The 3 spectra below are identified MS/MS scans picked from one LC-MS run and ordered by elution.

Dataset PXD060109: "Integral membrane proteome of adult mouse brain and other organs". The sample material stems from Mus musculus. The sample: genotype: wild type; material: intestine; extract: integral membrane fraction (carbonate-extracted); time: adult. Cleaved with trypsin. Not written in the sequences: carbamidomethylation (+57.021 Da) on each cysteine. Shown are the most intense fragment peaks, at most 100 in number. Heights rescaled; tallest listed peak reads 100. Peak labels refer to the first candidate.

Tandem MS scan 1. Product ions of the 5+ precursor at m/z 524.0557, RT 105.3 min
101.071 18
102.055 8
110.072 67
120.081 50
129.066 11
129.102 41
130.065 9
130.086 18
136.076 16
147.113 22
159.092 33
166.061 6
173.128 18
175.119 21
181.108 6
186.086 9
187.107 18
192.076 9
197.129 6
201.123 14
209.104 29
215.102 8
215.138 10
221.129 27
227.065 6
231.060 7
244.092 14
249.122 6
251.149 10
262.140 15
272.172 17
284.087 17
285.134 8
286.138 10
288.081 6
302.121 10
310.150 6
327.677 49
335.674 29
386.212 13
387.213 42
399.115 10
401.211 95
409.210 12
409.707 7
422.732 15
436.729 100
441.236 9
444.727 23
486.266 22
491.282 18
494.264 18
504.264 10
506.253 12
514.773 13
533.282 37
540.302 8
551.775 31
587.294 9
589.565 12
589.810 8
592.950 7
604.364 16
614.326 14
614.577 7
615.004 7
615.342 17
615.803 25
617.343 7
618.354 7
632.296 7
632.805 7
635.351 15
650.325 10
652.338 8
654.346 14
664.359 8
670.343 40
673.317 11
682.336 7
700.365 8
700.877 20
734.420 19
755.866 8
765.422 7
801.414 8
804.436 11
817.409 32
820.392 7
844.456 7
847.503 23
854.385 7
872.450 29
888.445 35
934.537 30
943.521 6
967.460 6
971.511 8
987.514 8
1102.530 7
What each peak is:
m/z 175.119: y1+ +R
m/z 272.172: y2+ +P
m/z 386.212: y3+ +N
m/z 533.282: y4+ +F
m/z 670.343: y5+ +H
m/z 335.674: y5++
m/z 817.409: y6+ +F
m/z 409.210: y6++
m/z 888.445: y7+ +A
m/z 444.727: y7++
m/z 987.514: y8+ +V
m/z 494.264: y8++
m/z 551.775: y9++ +D
m/z 587.294: y10++ +A
m/z 615.803: y11++ +G
m/z 673.317: y12++ +D
m/z 441.236: b3+ +RFH
m/z 540.302: b4+ +V
m/z 654.346: b5+ +N
m/z 327.677: b5++
m/z 801.414: b6+ +F
m/z 401.211: b6++
m/z 872.450: b7+ +A
m/z 436.729: b7++
m/z 971.511: b8+ +V
m/z 486.266: b8++
m/z 514.773: b9++ +G
m/z 262.140: b4-NH3++
m/z 844.456: a7+
m/z 943.521: a8+
m/z 129.066: internal GA
m/z 186.086: internal GQ
m/z 187.107: internal DV-CO
m/z 215.102: internal DV
m/z 231.060: internal DD
m/z 244.092: internal QD
m/z 285.134: internal FH
m/z 286.138: internal ADV
m/z 288.081: internal DDG
m/z 101.071: imm Q
m/z 110.072: imm H
m/z 120.081: imm F
Top hit: RFHVNFAVGQDDGADVAFHFNPR - 99%
Modifications: none; Error: +0.1 ppm; Measured neutral mass: 2615.242 Da

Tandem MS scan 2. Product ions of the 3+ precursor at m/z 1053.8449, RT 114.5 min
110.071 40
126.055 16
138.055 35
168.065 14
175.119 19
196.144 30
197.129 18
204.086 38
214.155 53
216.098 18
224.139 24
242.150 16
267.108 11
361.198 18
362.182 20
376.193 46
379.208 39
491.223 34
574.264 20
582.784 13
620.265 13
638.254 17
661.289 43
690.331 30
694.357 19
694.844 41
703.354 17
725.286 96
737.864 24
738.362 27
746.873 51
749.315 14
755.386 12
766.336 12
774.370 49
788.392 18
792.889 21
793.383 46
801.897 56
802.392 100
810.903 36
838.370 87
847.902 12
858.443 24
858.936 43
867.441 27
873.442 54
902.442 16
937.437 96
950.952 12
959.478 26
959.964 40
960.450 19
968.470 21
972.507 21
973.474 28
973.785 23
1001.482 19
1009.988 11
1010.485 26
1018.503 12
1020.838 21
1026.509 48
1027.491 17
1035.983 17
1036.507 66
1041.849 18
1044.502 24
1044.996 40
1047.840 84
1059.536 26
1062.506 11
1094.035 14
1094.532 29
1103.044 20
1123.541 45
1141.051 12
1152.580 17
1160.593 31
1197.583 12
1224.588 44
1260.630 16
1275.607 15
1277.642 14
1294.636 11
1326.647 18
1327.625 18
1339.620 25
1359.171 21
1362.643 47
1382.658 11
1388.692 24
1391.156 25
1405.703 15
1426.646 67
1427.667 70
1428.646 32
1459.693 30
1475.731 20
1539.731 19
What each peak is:
m/z 175.119: y1+ +R
m/z 376.193: y3+ +NS
m/z 491.223: y4+ +D
m/z 638.254: y5+ +M(ox)
m/z 725.286: y6+ +S
m/z 838.370: y7+ +L
m/z 937.437: y8+ +V
m/z 1036.507: y9+ +V
m/z 1123.541: y10+ +S
m/z 1224.588: y11+ +T
m/z 1339.620: y12+ +D
m/z 1426.646: y13+ +S
m/z 1539.731: y14+ +I
m/z 1141.051: y20++
m/z 1197.583: y21++ +I
m/z 1326.647: y23++ +EE
m/z 1391.156: y24++ +E
m/z 1459.693: y25++ +H
m/z 242.150: b2+ +QI
m/z 379.208: b3+ +H
m/z 766.336: b6+ +EEE
m/z 582.784: b9++ +IRE
m/z 1277.642: b10+ +L
m/z 1405.703: b11+ +Q
m/z 703.354: b11++
m/z 746.873: b12++ +S
m/z 810.903: b13++ +Q
m/z 867.441: b14++ +I
m/z 968.470: b16++ +SD
m/z 1062.506: b18++ +TS
m/z 661.289: y6-CH4SO+
m/z 774.370: y7-CH4SO+
m/z 873.442: y8-CH4SO+
m/z 972.507: y9-CH4SO+
m/z 1059.536: y10-CH4SO+
m/z 1160.593: y11-CH4SO+
m/z 1275.607: y12-CH4SO+
m/z 1362.643: y13-CH4SO+
m/z 1475.731: y14-CH4SO+
m/z 1294.636: y23-CH4SO++
m/z 1359.171: y24-CH4SO++
m/z 1382.658: y24-NH3++
m/z 224.139: b2-H2O+
m/z 361.198: b3-H2O+
m/z 362.182: b3-NH3+
m/z 620.265: b5-NH3+
m/z 749.315: b6-NH3+
m/z 1018.503: b8-NH3+
m/z 574.264: b9-NH3++
m/z 1260.630: b10-NH3+
m/z 1388.692: b11-NH3+
m/z 694.357: b11-H2O++
m/z 694.844: b11-NH3++
m/z 737.864: b12-H2O++
m/z 738.362: b12-NH3++
m/z 801.897: b13-H2O++
m/z 802.392: b13-NH3++
m/z 858.443: b14-H2O++
m/z 858.936: b14-NH3++
m/z 902.442: b15-NH3++
m/z 959.478: b16-H2O++
m/z 959.964: b16-NH3++
m/z 1009.988: b17-H2O++
m/z 1010.485: b17-NH3++
m/z 1103.044: b19-H2O++
m/z 1152.580: b20-H2O++
m/z 214.155: a2+
m/z 1047.840: p-H2O+++
m/z 216.098: internal QS
m/z 267.108: internal HE
m/z 110.071: imm H
Top hit: QIHEEEIRELQSQISDTSVVLSM(ox)DNSR - 99%
Modifications: oxidation on M23; Error: -0.7 ppm; Protein's organism: Mus musculus; Measured neutral mass: 3158.513 Da

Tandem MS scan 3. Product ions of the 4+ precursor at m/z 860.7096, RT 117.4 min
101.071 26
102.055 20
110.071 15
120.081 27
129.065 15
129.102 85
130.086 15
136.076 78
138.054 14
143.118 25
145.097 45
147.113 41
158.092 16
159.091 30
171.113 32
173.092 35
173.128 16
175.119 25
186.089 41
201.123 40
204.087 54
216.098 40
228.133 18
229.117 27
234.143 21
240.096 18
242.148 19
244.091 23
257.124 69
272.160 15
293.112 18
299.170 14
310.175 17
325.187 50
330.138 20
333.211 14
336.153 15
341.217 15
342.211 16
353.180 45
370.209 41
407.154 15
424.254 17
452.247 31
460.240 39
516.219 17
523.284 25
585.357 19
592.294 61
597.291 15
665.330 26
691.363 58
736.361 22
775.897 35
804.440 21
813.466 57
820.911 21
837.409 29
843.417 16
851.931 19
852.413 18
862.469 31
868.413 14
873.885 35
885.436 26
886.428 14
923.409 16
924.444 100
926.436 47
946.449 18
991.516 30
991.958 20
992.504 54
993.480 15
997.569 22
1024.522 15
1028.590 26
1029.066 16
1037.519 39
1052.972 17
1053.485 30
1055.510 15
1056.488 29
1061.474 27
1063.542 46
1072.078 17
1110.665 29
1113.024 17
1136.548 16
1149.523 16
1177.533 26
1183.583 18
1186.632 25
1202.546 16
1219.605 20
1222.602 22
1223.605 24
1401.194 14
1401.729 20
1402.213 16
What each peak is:
m/z 147.113: y1+ +K
m/z 234.143: y2+ +S
m/z 333.211: y3+ +V
m/z 592.294: y6+ +GSD
m/z 691.363: y7+ +V
m/z 804.440: y8+ +I
m/z 992.504: y10+ +MG
m/z 1063.542: y11+ +A
m/z 1028.590: y21++
m/z 1072.078: y22++ +S
m/z 1186.632: y24++ +ND
m/z 1401.194: y29++
m/z 186.089: b2+ +QG
m/z 257.124: b3+ +A
m/z 370.209: b4+ +I
m/z 129.102: y1-H2O+
m/z 130.086: y1-NH3+
m/z 240.096: b3-NH3+
m/z 353.180: b4-NH3+
m/z 452.247: b5-NH3+
m/z 523.284: b6-NH3+
m/z 101.071: a1+
m/z 158.092: a2+
m/z 342.211: a4+
m/z 228.133: internal GVA
m/z 242.148: internal GAI
m/z 272.160: internal AVT
m/z 341.217: internal GAIV
Top hit: QGAIVAVTGDGVNDSPALKKADIGVAMGIVGSDVSK - 90%
Modifications: none; Error: +1.9 ppm; Protein's organism: Mus musculus; Measured neutral mass: 3438.809 Da